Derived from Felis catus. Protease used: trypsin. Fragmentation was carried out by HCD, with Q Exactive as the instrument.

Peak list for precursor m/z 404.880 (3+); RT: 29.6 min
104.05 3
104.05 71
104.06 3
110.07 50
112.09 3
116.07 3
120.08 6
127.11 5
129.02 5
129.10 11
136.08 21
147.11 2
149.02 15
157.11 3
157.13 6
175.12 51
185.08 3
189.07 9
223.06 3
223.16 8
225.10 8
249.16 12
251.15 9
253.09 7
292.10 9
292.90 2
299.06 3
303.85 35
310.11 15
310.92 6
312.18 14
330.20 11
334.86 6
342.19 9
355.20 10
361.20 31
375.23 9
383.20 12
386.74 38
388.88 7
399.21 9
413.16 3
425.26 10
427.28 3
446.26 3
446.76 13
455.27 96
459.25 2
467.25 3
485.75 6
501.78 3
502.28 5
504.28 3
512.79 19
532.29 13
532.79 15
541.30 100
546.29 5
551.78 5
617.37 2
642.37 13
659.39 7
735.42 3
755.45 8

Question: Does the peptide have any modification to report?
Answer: None.

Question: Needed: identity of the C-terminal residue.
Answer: Arginine, written R.

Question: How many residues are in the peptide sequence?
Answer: Residues: 10.

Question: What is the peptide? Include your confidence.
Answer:
#1 MGDHLTNLRR - confident, 99%

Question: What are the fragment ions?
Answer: 104.05 immonium M; 110.07 immonium H; 112.09 immonium R-NH3; 157.11 y1-H2O+; 175.12 y1+; 189.07 b2+; 223.16 int(HL-CO); 225.10 int(DH-CO); 251.15 int(HL); 253.09 int(DH); 303.85 y7+++; 310.11 int(GDH); 330.20 y5++; 342.19 y8+++; 361.20 y9+++; 386.74 y6++; 399.21 p-NH3+++; 427.28 y3-NH3+; 446.26 y7-H2O++; 446.76 y7-NH3++; 455.27 y7++; 504.28 y8-NH3++; 512.79 y8++; 532.29 y9-H2O++; 532.79 y9-NH3++; 541.30 y9++; 642.37 y5-NH3+; 659.39 y5+; 755.45 y6-NH3+